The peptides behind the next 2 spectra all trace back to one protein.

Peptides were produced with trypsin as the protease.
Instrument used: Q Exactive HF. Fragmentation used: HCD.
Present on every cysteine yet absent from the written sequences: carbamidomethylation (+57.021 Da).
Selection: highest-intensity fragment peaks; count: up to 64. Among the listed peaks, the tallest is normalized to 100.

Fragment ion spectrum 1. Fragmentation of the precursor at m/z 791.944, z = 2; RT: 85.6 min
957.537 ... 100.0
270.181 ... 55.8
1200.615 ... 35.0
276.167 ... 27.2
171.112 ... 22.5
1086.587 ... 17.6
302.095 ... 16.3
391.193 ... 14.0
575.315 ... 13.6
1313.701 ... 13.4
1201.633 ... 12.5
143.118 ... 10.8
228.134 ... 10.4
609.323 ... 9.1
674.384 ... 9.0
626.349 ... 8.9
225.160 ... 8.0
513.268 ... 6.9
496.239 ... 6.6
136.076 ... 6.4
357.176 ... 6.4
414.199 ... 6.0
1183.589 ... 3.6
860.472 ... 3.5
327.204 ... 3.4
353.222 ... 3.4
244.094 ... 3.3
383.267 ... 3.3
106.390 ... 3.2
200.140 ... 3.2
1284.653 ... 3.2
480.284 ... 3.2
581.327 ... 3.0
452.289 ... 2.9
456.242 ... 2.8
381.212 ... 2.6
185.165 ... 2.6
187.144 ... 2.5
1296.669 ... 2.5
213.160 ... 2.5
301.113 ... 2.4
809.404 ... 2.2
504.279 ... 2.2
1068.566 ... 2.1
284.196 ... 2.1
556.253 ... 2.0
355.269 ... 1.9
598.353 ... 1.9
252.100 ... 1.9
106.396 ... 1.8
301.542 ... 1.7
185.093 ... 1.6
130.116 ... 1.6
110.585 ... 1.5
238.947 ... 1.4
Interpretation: GIVLNEPSVVAIDTR
P(correct): 0.99
Annotated peaks:
ion	m/z
a2	143.118
b2	171.112
internal PS	185.093
internal IV-CO	185.165
internal LN-CO	200.140
internal IV	213.160
internal LN	228.134
internal NE	244.094
b3	270.181
y2	276.167
internal VAI	284.196
internal VLN	327.204
a4	355.269
internal LNE	357.176
b4	383.267
y3	391.193
internal VLNE	456.242
b5-NH3	480.284
y4	504.279
y5	575.315
a6	598.353
b6-NH3	609.323
b6	626.349
y6	674.384
y8	860.472
y9	957.537
y10-H2O	1068.566
y10	1086.587
y11-NH3	1183.589
y11	1200.615
y12-NH3	1296.669
y12	1313.701

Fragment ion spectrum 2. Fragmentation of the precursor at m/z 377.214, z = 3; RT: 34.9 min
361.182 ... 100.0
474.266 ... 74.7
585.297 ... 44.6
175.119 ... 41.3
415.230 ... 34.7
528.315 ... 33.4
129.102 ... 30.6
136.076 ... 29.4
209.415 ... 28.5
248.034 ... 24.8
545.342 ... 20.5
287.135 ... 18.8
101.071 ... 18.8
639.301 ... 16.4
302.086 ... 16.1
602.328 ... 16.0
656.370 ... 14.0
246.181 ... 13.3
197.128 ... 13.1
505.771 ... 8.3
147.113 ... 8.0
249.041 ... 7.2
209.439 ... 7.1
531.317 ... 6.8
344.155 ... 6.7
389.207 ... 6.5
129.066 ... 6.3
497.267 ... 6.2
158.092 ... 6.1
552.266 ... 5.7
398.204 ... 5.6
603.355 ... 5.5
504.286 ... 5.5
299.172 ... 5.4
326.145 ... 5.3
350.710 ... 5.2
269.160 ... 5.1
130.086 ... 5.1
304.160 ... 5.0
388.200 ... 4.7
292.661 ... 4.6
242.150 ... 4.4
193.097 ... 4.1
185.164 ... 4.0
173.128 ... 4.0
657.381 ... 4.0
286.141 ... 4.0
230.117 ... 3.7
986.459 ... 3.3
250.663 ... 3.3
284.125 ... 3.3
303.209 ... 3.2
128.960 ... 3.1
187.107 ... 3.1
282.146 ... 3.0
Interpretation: KTQGLQIGER
P(correct): 0.99
Annotated peaks:
ion	m/z
Q immonium	101.071
y1-NH3	158.092
y1	175.119
internal LQ	242.150
y2-NH3	287.135
y5-H2O++	292.661
internal QGL	299.172
y2	304.160
y3-NH3	344.155
y3	361.182
b4-NH3	398.204
b4	415.230
y4	474.266
b5	528.315
y5-NH3	585.297
y5	602.328
b6	656.370

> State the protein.
Cell shape-determining protein MreB (mreB, A0A3Q8CCE8, Liquorilactobacillus hordei).

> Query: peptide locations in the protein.
GIVLNEPSVVAIDTR (22-36), KTQGLQIGER (191-200).

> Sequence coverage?
Coverage by residue: 25 of 328 (8%).